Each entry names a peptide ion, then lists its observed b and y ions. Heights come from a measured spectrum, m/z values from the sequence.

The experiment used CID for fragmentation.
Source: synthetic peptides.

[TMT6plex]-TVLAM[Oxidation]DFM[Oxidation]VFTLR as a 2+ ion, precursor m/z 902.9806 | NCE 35
(331.218 25) b1;
(430.286 50) b2;
(543.370 75) b3;
(614.407 50) b4;
(876.470 100) b6;
(929.491 100) y7;
(1044.518 50) y8;
(1262.591 25) y10

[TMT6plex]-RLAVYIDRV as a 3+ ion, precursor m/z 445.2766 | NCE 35
(193.639 3) b1^2;
(250.181 2) b2^2;
(274.187 21) y2;
(285.700 3) b3^2;
(333.184 2) y5^2;
(335.234 4) b4^2;
(386.271 9) b1;
(389.214 5) y3;
(416.766 8) b5^2;
(473.308 7) b6^2;
(502.298 9) y4;
(530.821 100) b7^2;
(665.362 12) y5;
(669.461 2) b4;
(764.430 2) y6;
(832.524 1) b5

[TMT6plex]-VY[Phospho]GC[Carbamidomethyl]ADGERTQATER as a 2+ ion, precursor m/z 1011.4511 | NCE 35
(329.239 2) b1;
(476.246 3) y4;
(572.268 1) b2;
(604.305 3) y5;
(629.290 1) b3;
(697.310 1) y12^2;
(705.353 6) y6;
(709.802 2) b10^2;
(789.320 3) b4;
(809.350 1) b12^2;
(847.335 5) y14^2;
(860.357 2) b5;
(861.454 7) y7;
(924.395 4) b14^2;
(975.384 100) b6;
(990.496 5) y8;
(1047.518 61) y9;
(1161.448 4) b8;
(1162.545 4) y10;
(1317.550 4) b9;
(1450.634 2) y13;
(1693.664 1) y14;
(1847.783 2) b14

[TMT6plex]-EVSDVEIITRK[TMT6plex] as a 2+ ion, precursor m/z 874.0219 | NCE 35
(359.213 23) b1;
(376.276 24) y1;
(430.300 10) y5^2;
(458.281 15) b2;
(532.377 4) y2;
(544.355 39) y7^2;
(545.313 10) b3;
(601.869 2) y8^2;
(633.424 7) y3;
(645.385 3) y9^2;
(660.340 100) b4;
(686.388 10) b10^2;
(694.919 56) y10^2;
(746.509 12) y4;
(759.409 18) b5;
(859.593 28) y5;
(888.451 31) b6;
(988.635 16) y6;
(1001.535 16) b7;
(1087.704 83) y7;
(1114.619 10) b8;
(1202.731 9) y8;
(1215.667 3) b9;
(1289.763 26) y9;
(1371.768 17) b10;
(1388.831 21) y10

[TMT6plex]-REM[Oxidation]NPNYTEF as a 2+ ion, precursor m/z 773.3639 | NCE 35
(494.248 13) b6^2;
(575.779 13) b7^2;
(626.303 20) b8^2;
(690.824 100) b9^2;
(1150.551 7) b7

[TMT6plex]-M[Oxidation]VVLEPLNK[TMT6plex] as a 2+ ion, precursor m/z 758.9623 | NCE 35
(376.276 10) y1;
(377.206 10) b1;
(476.274 10) b2;
(575.342 20) b3;
(688.427 20) b4;
(700.456 100) y4;
(817.469 50) b5;
(829.498 30) y5;
(942.582 30) y6;
(1041.651 30) y7;
(1140.719 20) y8

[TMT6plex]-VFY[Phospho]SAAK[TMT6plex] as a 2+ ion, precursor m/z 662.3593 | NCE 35
(329.239 60) b1;
(376.276 43) y1;
(447.313 26) y2;
(476.307 22) b2;
(498.244 8) y6^2;
(518.350 12) y3;
(605.382 25) y4;
(719.337 14) b3;
(806.369 7) b4;
(848.412 20) y5;
(877.406 21) b5;
(948.443 39) b6;
(995.480 100) y6

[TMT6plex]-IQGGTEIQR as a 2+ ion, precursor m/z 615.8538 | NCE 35
(175.119 5) y1;
(303.178 3) y2;
(343.254 40) b1;
(416.262 51) y3;
(471.313 29) b2;
(528.334 8) b3;
(545.304 5) y4;
(585.356 12) b4;
(646.352 5) y5;
(686.403 10) b5;
(703.373 11) y6;
(760.395 42) y7;
(815.446 100) b6;
(888.453 76) y8;
(928.530 38) b7;
(1056.589 35) b8

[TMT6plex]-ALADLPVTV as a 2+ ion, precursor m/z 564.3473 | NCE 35
(219.134 31) y2;
(415.255 60) y4;
(528.339 4) y5;
(600.355 4) b4;
(713.440 100) b5;
(714.403 31) y7;
(909.561 87) b7

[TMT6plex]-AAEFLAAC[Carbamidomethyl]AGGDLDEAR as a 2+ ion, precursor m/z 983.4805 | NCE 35
(301.207 10) b1;
(372.244 13) b2;
(375.199 32) y3;
(490.226 4) y4;
(501.287 50) b3;
(603.310 74) y5;
(648.355 59) b4;
(718.337 6) y6;
(733.341 9) y14^2;
(761.440 71) b5;
(775.358 10) y7;
(832.380 100) y8;
(833.380 18) y16^2;
(903.514 80) b7;
(1063.544 65) b8;
(1134.484 86) y11;
(1191.603 11) b10;
(1205.521 85) y12;
(1248.624 6) b11;
(1318.606 37) y13;
(1363.651 74) b12;
(1465.674 45) y14;
(1476.735 7) b13;
(1591.762 45) b14;
(1594.717 16) y15;
(1665.754 24) y16;
(1720.805 19) b15;
(1791.842 8) b16

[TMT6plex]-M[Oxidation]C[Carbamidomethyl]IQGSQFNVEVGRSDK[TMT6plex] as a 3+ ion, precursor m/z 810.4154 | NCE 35
(376.276 100) y1;
(445.766 50) y6^2;
(778.379 100) b4;
(826.434 50) y13^2;
(947.005 50) y15^2;
(1027.485 100) b16^2

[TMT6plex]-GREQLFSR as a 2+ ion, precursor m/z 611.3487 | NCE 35
(175.119 12) y1;
(262.151 9) y2;
(287.192 6) b1;
(350.701 6) b4^2;
(407.243 12) b5^2;
(409.219 15) y3;
(443.293 48) b2;
(468.257 9) y7^2;
(480.777 36) b6^2;
(522.303 18) y4;
(524.293 91) b7^2;
(572.335 100) b3;
(650.362 73) y5;
(700.394 15) b4;
(779.405 45) y6;
(813.478 12) b5;
(935.506 3) y7;
(960.546 18) b6;
(1047.578 64) b7

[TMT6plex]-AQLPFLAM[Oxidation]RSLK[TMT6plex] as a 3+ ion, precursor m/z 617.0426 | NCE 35
(301.207 33) b1;
(366.750 10) y4^2;
(376.276 82) y1;
(429.266 36) b2;
(475.786 8) y6^2;
(489.360 49) y2;
(532.328 10) y7^2;
(542.350 85) b3;
(576.392 100) y3;
(605.863 28) y8^2;
(637.368 23) b9^2;
(639.403 3) b4;
(654.389 69) y9^2;
(680.884 15) b10^2;
(710.931 54) y10^2;
(737.426 33) b11^2;
(774.960 49) y11^2;
(786.471 64) b5;
(899.555 33) b6;
(970.592 31) b7;
(1117.628 5) b8;
(1307.771 5) y9